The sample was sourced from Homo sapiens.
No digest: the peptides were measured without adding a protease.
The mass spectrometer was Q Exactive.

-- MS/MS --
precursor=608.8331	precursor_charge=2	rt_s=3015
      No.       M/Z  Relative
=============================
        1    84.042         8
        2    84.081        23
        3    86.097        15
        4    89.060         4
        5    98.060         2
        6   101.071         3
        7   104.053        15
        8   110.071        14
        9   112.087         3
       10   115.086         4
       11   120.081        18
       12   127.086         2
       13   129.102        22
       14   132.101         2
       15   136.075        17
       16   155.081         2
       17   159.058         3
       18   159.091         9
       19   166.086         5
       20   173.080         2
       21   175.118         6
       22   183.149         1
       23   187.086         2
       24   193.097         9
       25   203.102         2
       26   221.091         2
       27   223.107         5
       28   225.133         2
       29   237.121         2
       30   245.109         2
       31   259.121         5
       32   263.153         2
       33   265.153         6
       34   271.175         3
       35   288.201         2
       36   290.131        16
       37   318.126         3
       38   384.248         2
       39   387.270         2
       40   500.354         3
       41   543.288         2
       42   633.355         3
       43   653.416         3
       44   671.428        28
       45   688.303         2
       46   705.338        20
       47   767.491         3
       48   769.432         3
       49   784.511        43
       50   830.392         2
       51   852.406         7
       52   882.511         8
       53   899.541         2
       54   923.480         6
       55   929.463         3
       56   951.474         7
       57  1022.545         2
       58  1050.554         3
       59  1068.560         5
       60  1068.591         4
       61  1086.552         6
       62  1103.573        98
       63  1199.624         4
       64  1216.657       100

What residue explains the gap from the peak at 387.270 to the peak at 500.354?
Gap: 113.084 | Match: leucine or isoleucine (L/I) | Residue mass: 113.084

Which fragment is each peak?
86.097: imm. L/I | 101.071: imm. Q | 104.053: imm. M | 112.087: imm. R-NH3 | 132.101: y(1) | 159.091: imm. W | 271.175: y(2)-NH3 | 288.201: y(2) | 290.131: a(2) | 318.126: b(2) | 384.248: y(6)-NH3++ | 387.270: y(3) | 500.354: y(4) | 543.288: b(8)++ | 767.491: y(6)-NH3 | 784.511: y(6) | 830.392: b(6) | 882.511: y(7)-NH3 | 899.541: y(7) | 929.463: b(7) | 1068.591: y(8)-NH3 | 1216.657: p

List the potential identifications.
1. MWDQRLVRL - 99%

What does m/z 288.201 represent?
At m/z 288.201 the ion is y(2), which denotes the last 2 residues (RL), charge 1+.